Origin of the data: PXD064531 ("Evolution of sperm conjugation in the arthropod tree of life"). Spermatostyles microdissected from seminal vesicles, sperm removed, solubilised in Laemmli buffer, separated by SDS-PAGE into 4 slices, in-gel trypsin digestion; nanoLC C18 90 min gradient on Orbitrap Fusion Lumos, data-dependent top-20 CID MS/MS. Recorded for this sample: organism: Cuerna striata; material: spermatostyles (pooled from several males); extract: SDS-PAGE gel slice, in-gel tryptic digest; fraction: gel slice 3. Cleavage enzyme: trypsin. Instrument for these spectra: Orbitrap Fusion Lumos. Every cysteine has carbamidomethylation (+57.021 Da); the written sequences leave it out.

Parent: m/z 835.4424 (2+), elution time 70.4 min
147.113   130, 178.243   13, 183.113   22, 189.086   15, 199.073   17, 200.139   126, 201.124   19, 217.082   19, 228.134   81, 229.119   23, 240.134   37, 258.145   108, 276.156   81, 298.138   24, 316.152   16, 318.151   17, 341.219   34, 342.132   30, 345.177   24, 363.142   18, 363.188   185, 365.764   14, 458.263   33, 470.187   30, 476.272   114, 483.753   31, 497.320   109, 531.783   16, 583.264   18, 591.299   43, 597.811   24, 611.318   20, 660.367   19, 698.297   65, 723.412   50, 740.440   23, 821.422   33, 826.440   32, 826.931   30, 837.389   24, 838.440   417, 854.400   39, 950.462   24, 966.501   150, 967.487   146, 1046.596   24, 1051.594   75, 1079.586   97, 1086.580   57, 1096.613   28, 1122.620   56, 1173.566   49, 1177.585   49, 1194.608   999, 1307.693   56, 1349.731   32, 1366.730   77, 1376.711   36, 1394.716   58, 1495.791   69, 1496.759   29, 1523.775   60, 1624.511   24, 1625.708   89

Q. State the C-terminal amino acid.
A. K (lysine).

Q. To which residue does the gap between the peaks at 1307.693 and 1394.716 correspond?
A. The spacing of 87.023 matches serine (S), whose residue mass is 87.032.

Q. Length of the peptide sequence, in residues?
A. 14 residues in total.

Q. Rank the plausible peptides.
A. NLLRPEDQLDLSEK
Confidence: 99%
Also possible: n/a

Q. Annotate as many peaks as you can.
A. 147.11 y1, 276.16 y2, 363.19 y3, 476.27 y4, 591.30 y5, 1173.57 y10, 228.13 b2, 341.22 b3, 497.32 b4, 723.41 b6, 838.44 b7, 966.50 b8, 483.75 b8++, 1079.59 b9, 1194.61 b10, 597.81 b10++, 1307.69 b11, 1394.72 b12, 1523.78 b13, 258.15 y2-H2O, 345.18 y3-H2O, 458.26 y4-H2O, 821.42 b7-NH3, 531.78 b9-NH3++, 1177.59 b10-NH3, 1376.71 b12-H2O, 200.14 a2, 1051.59 a9, 1366.73 a12, 826.44 parent-H2O++, 826.93 parent-NH3++, 183.11 int(LS-H2O), 189.09 int(SE-CO), 199.07 int(SE-H2O), 201.12 int(LS), 217.08 int(SE), 229.12 int(LD), 298.14 int(DLS-H2O), 316.15 int(DLS), 342.13 int(PED), 470.19 int(PEDQ), 698.30 int(PEDQLD)

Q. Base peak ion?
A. The signal at m/z 1194.608 corresponds to b10, namely the first 10 residues (NLLRPEDQLD), charge 1+.